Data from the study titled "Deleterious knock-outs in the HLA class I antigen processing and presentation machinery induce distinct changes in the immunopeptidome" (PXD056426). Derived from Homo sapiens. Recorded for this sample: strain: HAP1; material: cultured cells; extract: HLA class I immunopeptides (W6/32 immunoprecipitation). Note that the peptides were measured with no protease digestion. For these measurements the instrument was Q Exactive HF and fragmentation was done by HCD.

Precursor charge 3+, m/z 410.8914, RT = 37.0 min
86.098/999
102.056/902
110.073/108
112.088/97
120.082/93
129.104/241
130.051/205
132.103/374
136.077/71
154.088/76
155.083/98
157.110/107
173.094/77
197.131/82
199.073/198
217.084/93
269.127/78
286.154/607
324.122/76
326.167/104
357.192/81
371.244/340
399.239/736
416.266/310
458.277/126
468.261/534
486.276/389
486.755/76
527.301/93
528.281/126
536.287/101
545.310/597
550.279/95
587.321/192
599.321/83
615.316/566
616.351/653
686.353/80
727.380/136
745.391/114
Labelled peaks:
y1	132.103
y3	416.266
y4	545.310
y5	616.351
y6	745.391
b2	286.154
b3	399.239
b4	486.276
b5	615.316
b6	686.353
b9 2+	550.279
y4-H2O	527.301
y4-NH3	528.281
y5-NH3	599.321
y6-H2O	727.380
b2-NH3	269.127
b4-H2O	468.261
a3	371.244
a4	458.277
a5	587.321
internal SE-H2O	199.073
internal SE	217.084
internal AER	357.192
imm L/I	86.098
imm E	102.056
imm R-NH3	112.088
Assignment: RELSEAERQL 99%
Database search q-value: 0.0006; From protein: Speckle targeted PIP5K1A-regulated poly(A) polymerase (TUT1, Q9H6E5); Residues: 170-179; Precursor neutral mass: 1229.652 Da